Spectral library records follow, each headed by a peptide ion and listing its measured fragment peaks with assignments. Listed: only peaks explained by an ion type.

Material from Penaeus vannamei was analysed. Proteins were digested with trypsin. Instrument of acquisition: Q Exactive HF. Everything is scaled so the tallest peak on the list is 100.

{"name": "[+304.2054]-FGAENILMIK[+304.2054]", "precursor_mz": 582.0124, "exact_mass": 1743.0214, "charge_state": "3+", "mz_array": [104.053, 451.316, 452.278, 509.299, 564.401, 580.338, 695.440, 709.381, 808.525, 823.423, 936.508, 1049.593], "intensity_array": [27.9, 91.4, 13.8, 12.9, 47.7, 23.1, 40.3, 25.8, 13.8, 100.0, 39.4, 13.2], "label": ["Imm-M", "y(1)", "b(1)", "b(2)", "y(2)", "b(3)", "y(3)", "b(4)", "y(4)", "b(5)", "b(6)", "b(7)"]}
Probability correct: 99%

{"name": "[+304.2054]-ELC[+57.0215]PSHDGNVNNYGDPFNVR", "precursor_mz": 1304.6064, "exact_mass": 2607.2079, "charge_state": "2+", "mz_array": [175.119, 274.187, 359.171, 371.204, 388.231, 406.254, 434.249, 458.241, 519.339, 547.333, 615.326, 632.352, 679.370, 707.364, 804.404, 967.462, 1000.513, 1028.507, 1143.535, 1195.543, 1295.603, 1296.103, 1314.596, 1465.681, 1580.709, 1901.873, 1976.873], "intensity_array": [9.1, 2.2, 3.6, 2.4, 2.0, 3.1, 27.0, 1.9, 3.7, 12.8, 6.0, 100.0, 7.2, 14.3, 2.4, 1.7, 1.6, 2.4, 7.3, 2.6, 1.6, 3.6, 2.0, 7.2, 2.0, 4.0, 5.4], "label": ["y(1)", "y(2)", "PFN internal", "y(3)-NH3", "y(3)", "a(1)", "b(1)", "PFNV internal", "a(2)", "b(2)", "y(5)-NH3", "y(5)", "a(3)", "b(3)", "y(7)", "y(8)", "a(6)", "b(6)", "b(7)", "y(10)", "precursor-H2O++", "precursor-NH3++", "b(9)", "y(13)", "y(14)", "y(17)", "b(15)"]}
Probability correct: 99%

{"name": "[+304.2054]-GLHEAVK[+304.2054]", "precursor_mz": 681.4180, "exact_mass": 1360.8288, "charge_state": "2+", "mz_array": [110.071, 362.230, 447.318, 451.315, 475.316, 612.371, 621.422, 741.416, 812.460, 887.532, 911.521], "intensity_array": [71.0, 72.8, 34.9, 100.0, 63.1, 39.6, 43.0, 41.2, 52.1, 37.9, 38.1], "label": ["Imm-H", "b(1)", "a(2)", "y(1)", "b(2)", "b(3)", "y(3)", "b(4)", "b(5)", "y(5)", "b(6)"]}
Probability correct: 99%